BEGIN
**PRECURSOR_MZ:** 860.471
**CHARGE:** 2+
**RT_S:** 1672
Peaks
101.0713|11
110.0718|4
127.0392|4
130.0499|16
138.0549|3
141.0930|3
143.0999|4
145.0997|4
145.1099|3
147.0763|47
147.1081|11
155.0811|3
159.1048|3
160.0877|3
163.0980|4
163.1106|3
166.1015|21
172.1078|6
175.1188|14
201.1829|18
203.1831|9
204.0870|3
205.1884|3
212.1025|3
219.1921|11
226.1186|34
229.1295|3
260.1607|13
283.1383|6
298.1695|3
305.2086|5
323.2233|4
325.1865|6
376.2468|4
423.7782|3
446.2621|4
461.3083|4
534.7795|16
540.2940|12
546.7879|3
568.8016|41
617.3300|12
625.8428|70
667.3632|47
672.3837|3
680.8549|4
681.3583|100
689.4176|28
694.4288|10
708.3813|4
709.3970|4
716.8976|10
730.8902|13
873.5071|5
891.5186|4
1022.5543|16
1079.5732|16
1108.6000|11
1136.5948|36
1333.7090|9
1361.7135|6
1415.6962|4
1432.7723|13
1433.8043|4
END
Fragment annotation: 147.0763 = y_1 | 260.1607 = y_2 | 461.3083 = b_1 | 689.4176 = b_3 | 891.5186 = b_5 | 1022.5543 = b_6 | 1079.5732 = b_7 | 540.2940 = b_7++ | 1136.5948 = b_8 | 568.8016 = b_8++ | 617.3300 = b_9++ | 1361.7135 = b_10 | 681.3583 = b_10++ | 730.8902 = b_11++ | 130.0499 = y_1-NH3 | 672.3837 = b_3-NH3 | 873.5071 = b_5-H2O | 1108.6000 = a_8 | 1333.7090 = a_10 | 155.0811 = GP internal | 212.1025 = GGP internal | 226.1186 = PQ internal | 283.1383 = GPQ internal | 325.1865 = PQV internal | 101.0713 = imm(Q) | 305.2086 = whole tag
First choice: [iTRAQ8plex]-RIDTTMGGPQVIQ, 99%
Modified residues: an iTRAQ 8-plex tag on the N-terminus
Share of listed intensity explained: 57%
Cleavages seen: 10 of 12
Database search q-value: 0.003
Observed mass: 1718.927 Da
Specificity: one end was not made by the enzyme

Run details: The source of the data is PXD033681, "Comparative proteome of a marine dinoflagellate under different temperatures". Species of origin: Prorocentrum donghaiense. The sample: material: cells; medium: K medium in filtered seawater (30 psu); itraq mix: 19, 22, 25 and 28 °C, two biological replicates each. Protein cleavage by trypsin. Which instrument and fragmentation? Q Exactive and HCD.